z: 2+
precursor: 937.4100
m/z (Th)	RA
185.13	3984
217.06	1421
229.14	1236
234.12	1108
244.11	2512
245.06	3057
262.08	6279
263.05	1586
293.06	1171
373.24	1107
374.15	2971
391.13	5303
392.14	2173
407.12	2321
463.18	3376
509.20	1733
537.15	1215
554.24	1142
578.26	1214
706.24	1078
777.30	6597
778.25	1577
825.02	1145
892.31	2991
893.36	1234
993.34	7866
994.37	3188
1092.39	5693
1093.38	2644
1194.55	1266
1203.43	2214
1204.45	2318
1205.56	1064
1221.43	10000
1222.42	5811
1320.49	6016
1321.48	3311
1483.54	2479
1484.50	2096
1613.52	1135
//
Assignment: FNEYVEVTDAQDYDR(+10)
Match probability: 0.99
Modified residues: a heavy SILAC label on R15
Chemical formula: C75[13C]6H114N16[15N]4O31
Precursor mass error: +0.7 ppm
Explained intensity: 87%
Bonds covered: 12 of 14
Protein match: Phosphatase and actin regulator 4 (PHACTR4, Q8IZ21)
Position in protein: 644-658
Observed mass: 1872.805 Da
Residues whose order the peaks leave open: F1-N2, Y13-D14
Explained peaks: 185.13 -> y(1); 234.12 -> a(2); 244.11 -> b(2)-H2O; 245.06 -> b(2)-NH3; 262.08 -> b(2); 373.24 -> b(3)-H2O; 374.15 -> b(3)-NH3; 391.13 -> b(3); 463.18 -> y(3); 537.15 -> b(4)-NH3; 554.24 -> b(4); 578.26 -> y(4); 706.24 -> y(5); 777.30 -> y(6); 778.25 -> y(6) M+1; 892.31 -> y(7); 893.36 -> y(7) M+1; 993.34 -> y(8); 994.37 -> y(8) M+1; 1092.39 -> y(9); 1093.38 -> y(9) M+1; 1203.43 -> y(10)-H2O; 1204.45 -> y(10)-NH3; 1205.56 -> y(10)-NH3 M+1; 1221.43 -> y(10); 1222.42 -> y(10) M+1; 1320.49 -> y(11); 1321.48 -> y(11) M+1; 1483.54 -> y(12); 1484.50 -> y(12) M+1

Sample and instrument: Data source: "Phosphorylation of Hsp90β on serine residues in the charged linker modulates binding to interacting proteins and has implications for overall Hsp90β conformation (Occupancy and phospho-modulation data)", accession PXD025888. Sample species: Homo sapiens. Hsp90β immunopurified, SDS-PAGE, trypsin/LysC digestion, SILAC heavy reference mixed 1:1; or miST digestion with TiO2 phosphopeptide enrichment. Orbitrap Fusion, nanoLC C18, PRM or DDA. Instrument = Orbitrap Fusion. The fragment scans are low resolution (about ±0.5 m/z).